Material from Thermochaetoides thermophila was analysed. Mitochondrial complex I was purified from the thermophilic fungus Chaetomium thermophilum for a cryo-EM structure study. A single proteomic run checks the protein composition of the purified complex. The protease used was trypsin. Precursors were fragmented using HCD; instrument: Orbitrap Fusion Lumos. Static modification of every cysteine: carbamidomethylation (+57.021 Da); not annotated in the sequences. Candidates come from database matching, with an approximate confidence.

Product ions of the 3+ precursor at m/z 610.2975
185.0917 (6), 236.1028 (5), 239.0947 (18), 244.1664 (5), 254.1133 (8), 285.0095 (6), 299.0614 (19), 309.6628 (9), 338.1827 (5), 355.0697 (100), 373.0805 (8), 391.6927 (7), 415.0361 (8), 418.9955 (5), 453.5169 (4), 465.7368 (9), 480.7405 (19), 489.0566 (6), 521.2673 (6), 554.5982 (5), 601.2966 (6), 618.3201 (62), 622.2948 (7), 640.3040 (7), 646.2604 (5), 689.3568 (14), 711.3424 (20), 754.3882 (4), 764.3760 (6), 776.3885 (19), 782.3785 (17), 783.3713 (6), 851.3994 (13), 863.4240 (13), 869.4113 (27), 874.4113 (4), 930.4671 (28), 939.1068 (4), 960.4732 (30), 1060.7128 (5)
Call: SIHGSSAAASPSSAPTGTSR
How sure: 0.99
Also possible: none
PTMs: none
Chemical formula: C73H121N25O30
Monoisotopic mass: 1827.8711 Da
Protein match: Enoyl-CoA hydratase domain-containing protein 3, mitochondrial (CTHT_0055670, G0SC26)
Location: 69-88
Species: Chaetomium thermophilum
Observed mass: 1827.871 Da
Residues whose order the peaks leave open: S1-H3, G4-A7, T16-R20
Ions assigned:
185.0917  SP internal
309.6628  y6++
338.1827  b3
391.6927  b9++
480.7405  y10++
521.2673  y5
601.2966  y6-NH3
618.3201  y6
622.2948  b7-H2O
640.3040  b7
689.3568  y7
711.3424  b8
754.3882  a9
776.3885  y8
782.3785  b9
851.3994  b10-H2O
863.4240  y9
869.4113  b10
960.4732  y10